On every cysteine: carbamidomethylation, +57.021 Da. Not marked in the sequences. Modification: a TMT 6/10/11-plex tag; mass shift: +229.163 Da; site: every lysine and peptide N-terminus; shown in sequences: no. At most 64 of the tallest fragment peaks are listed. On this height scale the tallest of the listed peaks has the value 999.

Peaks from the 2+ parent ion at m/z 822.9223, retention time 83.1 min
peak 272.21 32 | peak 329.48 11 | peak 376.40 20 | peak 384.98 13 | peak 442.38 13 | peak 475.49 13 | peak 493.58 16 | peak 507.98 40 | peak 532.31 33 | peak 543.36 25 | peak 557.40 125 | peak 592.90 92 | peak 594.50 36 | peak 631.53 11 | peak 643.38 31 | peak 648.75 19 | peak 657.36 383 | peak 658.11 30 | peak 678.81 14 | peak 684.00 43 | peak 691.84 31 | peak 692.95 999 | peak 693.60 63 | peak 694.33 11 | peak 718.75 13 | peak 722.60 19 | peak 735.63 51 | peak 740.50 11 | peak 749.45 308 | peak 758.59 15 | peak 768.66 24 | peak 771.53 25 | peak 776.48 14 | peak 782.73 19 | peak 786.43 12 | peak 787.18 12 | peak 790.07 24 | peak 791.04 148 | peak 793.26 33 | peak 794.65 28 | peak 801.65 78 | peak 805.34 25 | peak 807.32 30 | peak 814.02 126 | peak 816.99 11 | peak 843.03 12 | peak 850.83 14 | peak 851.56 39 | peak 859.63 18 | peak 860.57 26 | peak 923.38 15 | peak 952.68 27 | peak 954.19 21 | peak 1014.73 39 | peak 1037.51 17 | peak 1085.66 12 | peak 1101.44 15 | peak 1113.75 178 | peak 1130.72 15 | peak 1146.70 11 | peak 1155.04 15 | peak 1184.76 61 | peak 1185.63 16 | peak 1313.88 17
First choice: IGGHGAEYVAEALE (99%)
Modifications: only the fixed ones
Formula: C70[13C]4H114N17[15N]O24
Share of listed intensity explained: 68%
Cleavages seen: 8 of 13
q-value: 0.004
Protein: Alpha-globin (Hbat1, A8DUV1)
Residues: 18-31
Species: Mus musculus
Precursor neutral mass: 1643.830 Da
Termini: one end was not made by the enzyme
Order not shown by the fragments: I1-H4, G5-E7
Interpreted peaks: y5 (532.31) | y7 (794.65) | b4 (594.50) | b7 (851.56) | b8 (1014.73) | b8^2 (507.98) | b9 (1113.75) | b9^2 (557.40) | b10 (1184.76) | b10^2 (592.90) | b11^2 (657.36) | b12^2 (692.95) | b13^2 (749.45) | precursor-18^2 (814.02) | b10 13C (1185.63)

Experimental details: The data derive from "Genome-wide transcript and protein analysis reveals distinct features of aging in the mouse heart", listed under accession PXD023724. Sample organism: Mus musculus. The sample: strain: Diversity Outbred; material: heart; mixed in run: 10 mice of ages 6, 12 and 18 months, both sexes. Proteolysis was carried out with trypsin. Fragmentation was carried out by CID, with Orbitrap Fusion as the instrument. Fragment masses are of low resolution, good to about 0.5 m/z.